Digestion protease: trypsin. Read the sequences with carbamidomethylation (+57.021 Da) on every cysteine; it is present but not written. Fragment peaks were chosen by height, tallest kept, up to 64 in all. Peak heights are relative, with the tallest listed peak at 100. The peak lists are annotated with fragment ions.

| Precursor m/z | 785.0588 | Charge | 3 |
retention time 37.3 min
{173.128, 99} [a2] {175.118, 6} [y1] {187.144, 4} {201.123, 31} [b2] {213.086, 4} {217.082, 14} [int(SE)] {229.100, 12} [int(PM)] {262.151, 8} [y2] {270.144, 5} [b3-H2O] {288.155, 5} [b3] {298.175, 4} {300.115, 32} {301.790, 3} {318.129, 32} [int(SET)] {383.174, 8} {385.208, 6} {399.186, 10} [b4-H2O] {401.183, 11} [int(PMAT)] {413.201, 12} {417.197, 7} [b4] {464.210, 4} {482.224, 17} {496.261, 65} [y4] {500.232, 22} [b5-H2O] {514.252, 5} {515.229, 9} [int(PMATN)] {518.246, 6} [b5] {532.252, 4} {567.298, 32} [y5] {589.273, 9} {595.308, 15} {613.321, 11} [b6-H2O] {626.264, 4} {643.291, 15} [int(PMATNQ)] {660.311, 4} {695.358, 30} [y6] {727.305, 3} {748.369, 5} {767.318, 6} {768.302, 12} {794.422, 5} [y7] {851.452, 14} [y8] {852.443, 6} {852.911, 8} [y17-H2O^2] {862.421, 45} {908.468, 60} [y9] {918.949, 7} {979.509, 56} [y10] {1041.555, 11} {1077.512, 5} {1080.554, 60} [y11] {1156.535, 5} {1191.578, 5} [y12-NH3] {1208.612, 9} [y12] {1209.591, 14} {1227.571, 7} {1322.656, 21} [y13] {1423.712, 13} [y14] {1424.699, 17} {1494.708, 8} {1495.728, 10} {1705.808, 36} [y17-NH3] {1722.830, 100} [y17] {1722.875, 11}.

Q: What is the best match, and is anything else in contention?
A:
1. TVSETIPMATNQTAGGVQAPHSR | 99%

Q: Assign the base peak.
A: mz=1722.830; ion=y17; description=the last 17 residues (PMATNQTAGGVQAPHSR), charge 1+

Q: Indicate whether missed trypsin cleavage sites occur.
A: It has none.